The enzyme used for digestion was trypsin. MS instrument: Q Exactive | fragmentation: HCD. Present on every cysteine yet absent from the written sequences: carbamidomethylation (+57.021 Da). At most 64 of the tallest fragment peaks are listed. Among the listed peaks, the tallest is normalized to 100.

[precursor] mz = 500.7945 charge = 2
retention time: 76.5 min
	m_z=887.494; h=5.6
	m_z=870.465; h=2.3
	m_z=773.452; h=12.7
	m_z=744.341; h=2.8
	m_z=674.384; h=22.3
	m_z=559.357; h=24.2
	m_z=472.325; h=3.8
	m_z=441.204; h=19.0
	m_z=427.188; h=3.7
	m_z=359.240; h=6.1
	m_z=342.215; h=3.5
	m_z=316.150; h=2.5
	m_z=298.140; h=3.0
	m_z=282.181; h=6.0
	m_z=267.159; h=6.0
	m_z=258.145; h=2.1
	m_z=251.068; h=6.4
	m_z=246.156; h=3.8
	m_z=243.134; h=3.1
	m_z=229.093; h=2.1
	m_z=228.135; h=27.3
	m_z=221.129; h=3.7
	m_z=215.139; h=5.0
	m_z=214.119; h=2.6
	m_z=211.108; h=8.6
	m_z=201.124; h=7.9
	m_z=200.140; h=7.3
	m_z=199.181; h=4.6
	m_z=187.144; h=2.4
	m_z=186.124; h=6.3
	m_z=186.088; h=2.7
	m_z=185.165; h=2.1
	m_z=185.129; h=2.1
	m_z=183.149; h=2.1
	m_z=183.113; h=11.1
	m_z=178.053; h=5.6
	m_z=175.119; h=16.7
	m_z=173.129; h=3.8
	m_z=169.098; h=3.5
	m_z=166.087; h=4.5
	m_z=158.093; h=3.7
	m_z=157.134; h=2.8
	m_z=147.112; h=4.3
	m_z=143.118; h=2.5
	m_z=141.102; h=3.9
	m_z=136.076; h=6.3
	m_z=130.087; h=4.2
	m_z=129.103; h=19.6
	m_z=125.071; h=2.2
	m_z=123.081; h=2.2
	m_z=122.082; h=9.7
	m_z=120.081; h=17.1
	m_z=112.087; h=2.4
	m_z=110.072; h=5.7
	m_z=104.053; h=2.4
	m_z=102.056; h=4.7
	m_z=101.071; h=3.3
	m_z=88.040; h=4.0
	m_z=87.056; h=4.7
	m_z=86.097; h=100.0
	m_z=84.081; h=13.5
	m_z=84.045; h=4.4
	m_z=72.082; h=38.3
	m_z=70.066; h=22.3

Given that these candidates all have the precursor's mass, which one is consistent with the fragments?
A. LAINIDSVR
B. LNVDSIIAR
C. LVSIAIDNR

Choice B, LNVDSIIAR. Matching the b and y ions to the spectrum gives 3 for A, 9 for B and 2 for C.

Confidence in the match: almost certain
Annotation:
y1: 175.12
y2: 246.16
y3: 359.24
y4: 472.33
y5: 559.36
y6: 674.38
y7: 773.45
y8: 887.49
b2: 228.14
y1-NH3: 158.09
y3-NH3: 342.22
y8-NH3: 870.47
b2-NH3: 211.11
a2: 200.14
int IA-CO: 157.13
int SI-CO: 173.13
int SI-H2O: 183.11
int IA: 185.13
int NV-CO: 186.12
int SI: 201.12
int NV: 214.12
int DSI-H2O: 298.14
int DSI: 316.15
V immonium: 72.08
L/I immonium: 86.10
N immonium: 87.06
D immonium: 88.04
R-NH3 immonium: 112.09